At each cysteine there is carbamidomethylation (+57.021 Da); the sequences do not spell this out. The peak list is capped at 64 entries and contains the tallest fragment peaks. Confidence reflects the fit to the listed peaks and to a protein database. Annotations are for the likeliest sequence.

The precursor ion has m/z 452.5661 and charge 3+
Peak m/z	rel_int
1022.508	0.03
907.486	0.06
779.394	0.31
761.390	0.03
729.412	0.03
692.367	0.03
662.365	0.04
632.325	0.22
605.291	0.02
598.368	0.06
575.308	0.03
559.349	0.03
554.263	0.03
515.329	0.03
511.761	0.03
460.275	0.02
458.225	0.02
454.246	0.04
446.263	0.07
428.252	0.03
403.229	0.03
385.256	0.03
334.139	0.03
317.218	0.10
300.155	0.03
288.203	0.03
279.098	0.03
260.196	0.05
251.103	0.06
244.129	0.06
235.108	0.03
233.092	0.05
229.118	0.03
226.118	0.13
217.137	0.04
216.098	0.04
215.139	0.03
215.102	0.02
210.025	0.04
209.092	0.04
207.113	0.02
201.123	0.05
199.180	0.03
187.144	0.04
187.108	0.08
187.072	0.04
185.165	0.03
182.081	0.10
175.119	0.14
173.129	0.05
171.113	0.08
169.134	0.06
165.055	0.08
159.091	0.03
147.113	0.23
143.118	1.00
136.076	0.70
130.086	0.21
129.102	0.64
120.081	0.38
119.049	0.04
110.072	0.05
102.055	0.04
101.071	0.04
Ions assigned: y1 +K at 147.11; y2 +L at 260.20; y3 +G at 317.22; y4 +E at 446.26; y5 +E at 575.31; y6 +G at 632.33; y7 +F at 779.39; y8 +K at 907.49; y8^2+ at 454.25; y9 +D at 1022.51; y9^2+ at 511.76; b2 +GI at 171.11; b11^2+ at 605.29; y1-H2O at 129.10; y1-NH3 at 130.09; y4-H2O at 428.25; y7-H2O at 761.39; a2 at 143.12; internal GE at 187.07; internal DK at 244.13; internal YD-CO at 251.10; internal YD at 279.10; internal EGL at 300.16; internal FGE at 334.14; internal YDKF at 554.26; immonium E at 102.06; immonium F at 120.08; immonium Y at 136.08
Putative IDs:
- GIYDKFGEEGLK (99%)
PTMs: none
Theoretical neutral mass: 1354.6769 Da
Mass error: -0.3 ppm
Share of listed intensity explained: 73%
Backbone bonds with an ion: 10 of 11
Organism: Homo sapiens
Neutral mass: 1354.676 Da
Order not shown by the fragments: G1-I2

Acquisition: Species sampled: Homo sapiens. Conditions of this sample: material: ejaculated spermatozoa. The peptides result from digestion with trypsin. Fragmentation technique: HCD.